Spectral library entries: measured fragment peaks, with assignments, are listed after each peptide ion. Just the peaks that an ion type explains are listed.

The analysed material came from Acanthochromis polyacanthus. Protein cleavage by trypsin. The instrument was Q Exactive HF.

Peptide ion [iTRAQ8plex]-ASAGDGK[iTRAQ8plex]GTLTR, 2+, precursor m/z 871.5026
(175.119, 47) <y(1)>
(276.166, 7) <y(2)>
(305.210, 27) <whole tag>
(348.252, 10) <a(1)>
(376.247, 100) <b(1)>
(389.250, 6) <y(3)>
(435.284, 6) <a(2)>
(445.268, 9) <b(2)-H2O>
(463.279, 22) <b(2)>
(506.322, 6) <a(3)>
(516.305, 7) <b(3)-H2O>
(518.822, 7) <y(7)(2+)>
(534.316, 14) <b(3)>
(547.322, 13) <y(5)>
(706.364, 75) <b(5)>
(862.499, 14) <prec-H2O(2+)>
(862.994, 19) <prec-NH3(2+)>
(1019.610, 7) <y(7)-NH3>
(1036.638, 100) <y(7)>
(1151.661, 5) <y(8)>
(1208.686, 18) <y(9)>
(1279.723, 15) <y(10)>
(1349.732, 5) <y(11)-NH3>
(1366.751, 42) <y(11)>
Match confidence: 0.99

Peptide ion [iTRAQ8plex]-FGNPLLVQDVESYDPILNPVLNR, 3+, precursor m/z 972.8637
(101.071, 6) <Q immonium>
(136.076, 20) <Y immonium>
(175.119, 18) <y(1)>
(183.149, 30) <PL-CO internal>
(187.107, 10) <DV-CO internal>
(211.144, 20) <PL internal>
(215.102, 8) <DV internal>
(228.134, 15) <VQ internal>
(229.116, 5) <VE internal>
(244.092, 25) <QD internal>
(272.135, 5) <y(2)-NH3>
(289.161, 14) <y(2)>
(324.228, 8) <PLL internal>
(326.172, 5) <DPI internal>
(343.161, 33) <VQD internal>
(402.245, 12) <y(3)>
(438.272, 8) <NPLL internal>
(452.277, 16) <b(1)>
(456.241, 6) <LVQD internal>
(472.206, 6) <QDVE internal>
(509.302, 7) <b(2)>
(581.341, 5) <y(5)-NH3>
(598.367, 51) <y(5)>
(623.343, 66) <b(3)>
(695.383, 5) <y(6)-NH3>
(712.409, 37) <y(6)>
(720.399, 6) <b(4)>
(805.488, 8) <a(5)>
(825.493, 25) <y(7)>
(833.480, 49) <b(5)>
(938.575, 5) <y(8)>
(946.562, 61) <b(6)>
(1018.608, 6) <y(9)-NH3>
(1035.630, 100) <y(9)>
(1045.632, 34) <b(7)>
(1150.657, 23) <y(10)>
(1173.702, 7) <b(8)>
(1288.721, 10) <b(9)>
(1313.721, 8) <y(11)>
(1400.754, 9) <y(12)>
(1529.794, 4) <y(13)>
(1530.794, 6) <y(13) 13C>
Match confidence: 0.99

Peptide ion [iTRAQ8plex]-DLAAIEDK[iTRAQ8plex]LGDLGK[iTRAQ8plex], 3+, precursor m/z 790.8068
(102.055, 22) <E immonium>
(246.155, 52) <y(2)-NH3(2+)>
(305.209, 98) <whole tag>
(420.237, 100) <b(1)>
(451.316, 100) <y(1)>
(508.336, 42) <y(2)>
(533.320, 35) <b(2)>
(604.362, 54) <b(3)>
(621.420, 36) <y(3)>
(675.402, 43) <b(4)>
(788.476, 23) <b(5)>
(793.466, 32) <y(5)>
(1032.551, 43) <b(7)>
Match confidence: 0.99

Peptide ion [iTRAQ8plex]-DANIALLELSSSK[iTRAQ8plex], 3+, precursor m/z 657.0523
(102.055, 17) <E immonium>
(305.210, 35) <whole tag>
(420.237, 14) <b(1)>
(451.316, 100) <y(1)>
(538.349, 33) <y(2)>
(605.318, 53) <b(3)>
(625.380, 30) <y(3)>
(712.413, 40) <y(4)>
(718.403, 28) <b(4)>
(789.441, 82) <b(5)>
(825.502, 13) <y(5)>
(902.523, 69) <b(6)>
(1015.607, 10) <b(7)>
(1144.650, 12) <b(8)>
Match confidence: 0.99

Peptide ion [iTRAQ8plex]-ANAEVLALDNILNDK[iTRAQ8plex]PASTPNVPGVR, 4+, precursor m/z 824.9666
(102.055, 8) <E immonium>
(157.097, 7) <GV internal>
(157.134, 10) <LA-CO internal>
(175.119, 27) <y(1)>
(185.129, 13) <LA internal>
(212.103, 8) <PN internal>
(228.134, 6) <NI internal>
(229.119, 6) <EV internal>
(230.077, 8) <DN internal>
(300.156, 8) <AEV internal>
(305.211, 24) <whole tag>
(343.162, 14) <LDN internal>
(376.247, 11) <b(1)>
(411.233, 11) <y(4)-NH3>
(414.197, 6) <NAEV internal>
(428.262, 45) <y(4)>
(490.291, 17) <b(2)>
(561.329, 20) <b(3)>
(662.376, 15) <a(4)>
(690.372, 87) <b(4)>
(738.425, 40) <y(7)>
(763.953, 10) <y(12)(2+)>
(775.461, 11) <LNDK[iTRAQ8plex] internal>
(789.440, 100) <b(5)>
(839.471, 9) <y(8)>
(902.525, 36) <b(6)>
(926.506, 12) <y(9)>
(935.025, 9) <y(15)(2+)>
(973.562, 44) <b(7)>
(997.534, 6) <y(10)>
(1086.633, 7) <b(8)>
(1094.596, 62) <y(11)>
(1201.664, 6) <b(9)>
(1315.723, 11) <b(10)>
Match confidence: 0.99